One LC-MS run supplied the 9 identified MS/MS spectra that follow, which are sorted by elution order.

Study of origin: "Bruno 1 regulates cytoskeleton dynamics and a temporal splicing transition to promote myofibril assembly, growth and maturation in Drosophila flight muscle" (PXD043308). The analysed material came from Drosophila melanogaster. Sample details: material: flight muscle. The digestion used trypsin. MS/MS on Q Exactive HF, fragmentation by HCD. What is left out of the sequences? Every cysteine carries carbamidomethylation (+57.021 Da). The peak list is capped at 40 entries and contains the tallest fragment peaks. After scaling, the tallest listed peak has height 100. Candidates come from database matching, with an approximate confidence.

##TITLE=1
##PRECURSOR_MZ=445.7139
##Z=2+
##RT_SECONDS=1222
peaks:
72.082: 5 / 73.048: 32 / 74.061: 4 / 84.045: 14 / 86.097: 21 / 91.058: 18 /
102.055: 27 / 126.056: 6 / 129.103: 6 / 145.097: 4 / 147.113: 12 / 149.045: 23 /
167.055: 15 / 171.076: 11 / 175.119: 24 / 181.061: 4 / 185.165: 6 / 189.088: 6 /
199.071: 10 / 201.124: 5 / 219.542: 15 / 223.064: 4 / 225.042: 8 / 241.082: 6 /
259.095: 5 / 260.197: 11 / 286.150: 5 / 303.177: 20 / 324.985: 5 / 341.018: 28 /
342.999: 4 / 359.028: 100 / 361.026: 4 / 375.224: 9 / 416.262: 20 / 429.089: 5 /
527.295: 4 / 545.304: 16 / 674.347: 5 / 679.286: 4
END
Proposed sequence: ESEELQR (0.99)
Precursor mass error: -1.0 ppm
From protein: Eukaryotic translation initiation factor 3 subunit A (eIF3a, Q9VN25)
Explained peaks: 102.06: a1 | 175.12: y1 | 86.10: imm L/I | 416.26: y3 | 303.18: y2 | 545.30: y4 | 84.05: imm E-H2O | 199.07: b2-H2O | 189.09: a2 | 286.15: y2-NH3 | 674.35: y5 | 527.30: y4-H2O

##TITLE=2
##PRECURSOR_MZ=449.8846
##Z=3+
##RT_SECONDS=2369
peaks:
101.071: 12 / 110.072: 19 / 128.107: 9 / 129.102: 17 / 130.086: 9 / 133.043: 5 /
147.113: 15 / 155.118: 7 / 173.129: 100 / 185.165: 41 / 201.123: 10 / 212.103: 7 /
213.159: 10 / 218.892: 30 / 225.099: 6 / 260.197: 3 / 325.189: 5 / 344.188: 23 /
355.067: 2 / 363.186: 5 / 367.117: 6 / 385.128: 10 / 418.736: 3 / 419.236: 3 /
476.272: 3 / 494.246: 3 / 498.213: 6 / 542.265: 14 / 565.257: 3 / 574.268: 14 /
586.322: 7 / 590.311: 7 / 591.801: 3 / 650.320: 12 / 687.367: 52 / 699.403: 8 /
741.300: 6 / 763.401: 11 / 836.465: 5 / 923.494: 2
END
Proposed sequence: TVCSHIENM[Oxidation]IK (0.99)
Precursor mass error: -0.2 ppm
From protein: Large ribosomal subunit protein uL6 (RpL9, P50882)
Explained peaks: 173.13: a2 | 110.07: imm H | 129.10: y1-H2O | 147.11: y1 | 542.27: y9-CH4SO++ | 574.27: y9++ | 650.32: y5 | 763.40: y6 | 385.13: int(CSH) | 201.12: b2 | 130.09: y1-NH3 | 699.40: y6-CH4SO | 586.32: y5-CH4SO | 498.21: int(CSHI) | 367.12: int(CSH-H2O) | 133.04: imm C(cam) | 836.47: y7-CH4SO | 565.26: y9-H2O++ | 260.20: y2 | 494.25: y8++ | 923.49: y8-CH4SO

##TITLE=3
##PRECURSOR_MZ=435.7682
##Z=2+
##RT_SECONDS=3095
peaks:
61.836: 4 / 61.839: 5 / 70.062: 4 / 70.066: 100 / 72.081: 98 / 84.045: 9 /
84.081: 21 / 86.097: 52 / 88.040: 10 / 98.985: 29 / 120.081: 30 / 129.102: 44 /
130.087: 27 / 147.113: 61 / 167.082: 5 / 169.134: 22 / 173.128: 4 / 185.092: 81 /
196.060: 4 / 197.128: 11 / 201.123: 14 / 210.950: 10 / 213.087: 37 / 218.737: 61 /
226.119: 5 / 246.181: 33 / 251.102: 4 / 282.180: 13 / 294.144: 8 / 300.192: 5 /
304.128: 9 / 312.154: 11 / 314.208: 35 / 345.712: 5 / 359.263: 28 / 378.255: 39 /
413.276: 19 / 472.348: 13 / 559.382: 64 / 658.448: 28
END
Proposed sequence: DPVSILVK (0.99)
Precursor mass error: -0.4 ppm
Explained peaks: 70.07: imm P | 72.08: imm V | 185.09: a2 | 559.38: y5 | 147.11: y1 | 86.10: imm L/I | 129.10: y1-H2O | 378.26: y7++ | 213.09: b2 | 314.21: int(SIL) | 246.18: y2 | 359.26: y3 | 658.45: y6 | 130.09: y1-NH3 | 169.13: int(PV-CO) | 84.08: imm K-NH3 | 413.28: int(VSIL) | 201.12: int(SI) | 282.18: int(VSI-H2O) | 472.35: y4 | 197.13: int(PV) | 312.15: b3 | 88.04: a1 | 294.14: b3-H2O | 300.19: int(VSI) | 173.13: int(SI-CO)

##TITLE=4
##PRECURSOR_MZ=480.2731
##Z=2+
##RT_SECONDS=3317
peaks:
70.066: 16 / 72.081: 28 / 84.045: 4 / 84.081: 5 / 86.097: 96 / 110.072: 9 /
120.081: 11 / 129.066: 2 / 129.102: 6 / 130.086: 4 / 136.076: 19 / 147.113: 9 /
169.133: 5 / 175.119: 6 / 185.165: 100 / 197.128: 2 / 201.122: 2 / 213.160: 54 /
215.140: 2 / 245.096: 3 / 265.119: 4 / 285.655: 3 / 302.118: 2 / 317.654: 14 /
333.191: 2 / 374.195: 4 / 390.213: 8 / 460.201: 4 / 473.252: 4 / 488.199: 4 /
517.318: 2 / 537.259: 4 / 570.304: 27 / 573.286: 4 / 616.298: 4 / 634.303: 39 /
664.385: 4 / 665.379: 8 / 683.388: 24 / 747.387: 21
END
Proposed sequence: LVLPM[Oxidation]GWK (0.99)
Precursor mass error: +0.7 ppm
From protein: Larval serum protein 1 alpha chain (Lsp1alpha, P11995)
Explained peaks: 185.17: a2 | 86.10: imm L/I | 213.16: b2 | 634.30: y5 | 72.08: imm V | 570.30: y5-CH4SO | 683.39: y6-CH4SO | 747.39: y6 | 70.07: imm P | 317.65: y5++ | 147.11: y1 | 390.21: y3 | 129.10: y1-H2O | 84.08: imm K-NH3 | 130.09: y1-NH3 | 374.20: y6++ | 488.20: int(PM[Oxidation]GW) | 473.25: y4-CH4SO | 285.66: y5-CH4SO++ | 245.10: int(PM[Oxidation]) | 333.19: y2 | 302.12: int(PM[Oxidation]G)

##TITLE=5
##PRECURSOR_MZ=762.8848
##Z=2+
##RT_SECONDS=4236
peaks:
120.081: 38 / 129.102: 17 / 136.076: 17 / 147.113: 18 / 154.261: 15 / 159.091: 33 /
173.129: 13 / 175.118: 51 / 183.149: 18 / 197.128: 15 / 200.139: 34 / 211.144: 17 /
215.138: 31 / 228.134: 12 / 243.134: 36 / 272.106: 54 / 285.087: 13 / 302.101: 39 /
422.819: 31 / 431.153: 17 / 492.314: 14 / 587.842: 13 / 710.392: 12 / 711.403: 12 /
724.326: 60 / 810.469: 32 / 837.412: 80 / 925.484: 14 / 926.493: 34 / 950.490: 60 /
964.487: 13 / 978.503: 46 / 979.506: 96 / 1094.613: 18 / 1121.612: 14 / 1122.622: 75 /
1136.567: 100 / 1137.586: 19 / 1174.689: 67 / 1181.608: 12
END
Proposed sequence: ASMVWIIGEYAER (0.90)
Precursor mass error: +7.1 ppm
From protein: AP complex subunit beta (AP-1-2beta, Q24253)
Explained peaks: 1136.57: y9 | 837.41: y7 | 724.33: y6 | 950.49: y8 | 272.11: b3-H2O | 175.12: y1 | 159.09: imm W | 136.08: imm Y

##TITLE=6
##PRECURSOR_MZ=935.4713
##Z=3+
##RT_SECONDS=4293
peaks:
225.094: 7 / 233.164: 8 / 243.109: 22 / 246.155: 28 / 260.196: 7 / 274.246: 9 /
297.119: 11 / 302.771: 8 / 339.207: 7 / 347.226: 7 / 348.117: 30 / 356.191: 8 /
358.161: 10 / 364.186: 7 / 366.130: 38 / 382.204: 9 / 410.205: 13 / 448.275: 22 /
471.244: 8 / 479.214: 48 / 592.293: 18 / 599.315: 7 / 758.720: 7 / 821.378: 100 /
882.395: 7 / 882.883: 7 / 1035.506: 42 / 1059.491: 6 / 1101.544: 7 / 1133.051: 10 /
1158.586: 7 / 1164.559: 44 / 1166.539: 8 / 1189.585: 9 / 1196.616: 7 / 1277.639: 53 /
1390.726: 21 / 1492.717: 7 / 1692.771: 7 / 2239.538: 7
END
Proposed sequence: LANGALFLLQAHDDTEM[Oxidation]SQWVTSLK (0.90)
Precursor mass error: +2.5 ppm
Explained peaks: 448.28: y4 | 410.21: b5-NH3 | 1133.05: y19++ | 1189.59: y20++ | 356.19: b4 | 347.23: y3 | 882.40: y15++ | 260.20: y2
Another precursor seems to contribute: DSYLILETLPAEYDAR, charge 2, m/z 934.97; its peaks: 246.16: y2 | 366.13: b3 | 479.21: b4 | 592.29: b5 | 821.38: y7 | 1035.51: y9 | 1277.64: y11

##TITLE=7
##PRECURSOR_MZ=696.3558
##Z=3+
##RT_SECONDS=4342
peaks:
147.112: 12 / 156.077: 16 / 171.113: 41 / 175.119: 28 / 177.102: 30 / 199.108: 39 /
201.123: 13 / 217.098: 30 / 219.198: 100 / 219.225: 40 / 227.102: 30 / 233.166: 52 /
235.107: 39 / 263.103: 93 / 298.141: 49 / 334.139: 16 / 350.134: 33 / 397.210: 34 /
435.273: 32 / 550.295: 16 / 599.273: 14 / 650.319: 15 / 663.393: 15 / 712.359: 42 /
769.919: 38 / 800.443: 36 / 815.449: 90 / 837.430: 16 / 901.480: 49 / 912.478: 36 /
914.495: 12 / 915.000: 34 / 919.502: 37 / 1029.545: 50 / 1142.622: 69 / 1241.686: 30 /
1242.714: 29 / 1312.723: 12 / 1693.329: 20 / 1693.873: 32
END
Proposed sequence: FDATNPEAVIQTHLDFLR (0.99)
Precursor mass error: -1.3 ppm
Explained peaks: 263.10: b2 | 1142.62: y9 | 1029.55: y8 | 298.14: int(PEA) | 901.48: y7 | 235.11: a2 | 769.92: y13++ | 800.44: y6 | 397.21: int(PEAV) | 435.27: y3 | 1241.69: y10 | 175.12: y1 | 550.30: y4 | 334.14: b3 | 663.39: y5 | 1312.72: y11

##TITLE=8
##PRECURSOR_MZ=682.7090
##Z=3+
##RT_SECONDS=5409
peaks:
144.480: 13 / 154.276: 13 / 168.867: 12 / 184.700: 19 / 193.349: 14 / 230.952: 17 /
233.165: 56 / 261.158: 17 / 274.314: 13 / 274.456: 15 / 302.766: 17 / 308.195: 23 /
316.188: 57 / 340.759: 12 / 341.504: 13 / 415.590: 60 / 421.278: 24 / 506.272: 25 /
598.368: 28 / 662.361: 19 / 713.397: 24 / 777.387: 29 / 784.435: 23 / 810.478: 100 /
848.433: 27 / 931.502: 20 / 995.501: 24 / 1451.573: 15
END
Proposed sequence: FLEPPLILQFADGVAM[Oxidation]LR (0.90)
Precursor mass error: +1.6 ppm
From protein: Aspartate--tRNA ligase, cytoplasmic (AspRS, Q9XYM1)
Explained peaks: 810.48: b7 | 233.17: a2 | 777.39: y7 | 598.37: y6-CH4SO | 848.43: y8 | 506.27: y4 | 421.28: int(PPLI) | 995.50: y9 | 308.20: int(PPL) | 662.36: y6 | 261.16: b2

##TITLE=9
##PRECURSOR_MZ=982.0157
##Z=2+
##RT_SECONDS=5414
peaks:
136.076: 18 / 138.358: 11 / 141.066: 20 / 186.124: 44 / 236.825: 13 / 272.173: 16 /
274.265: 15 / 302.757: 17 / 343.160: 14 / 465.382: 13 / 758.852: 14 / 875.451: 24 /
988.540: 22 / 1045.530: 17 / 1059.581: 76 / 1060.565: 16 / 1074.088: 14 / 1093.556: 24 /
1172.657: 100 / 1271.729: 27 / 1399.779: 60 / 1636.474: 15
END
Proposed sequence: GTEFEGAVIALFHLMATR (0.90)
Precursor mass error: +6.9 ppm
Explained peaks: 1172.66: y10 | 1059.58: y9 | 1399.78: y13 | 1271.73: y11 | 875.45: y7 | 988.54: y8 | 141.07: b2-H2O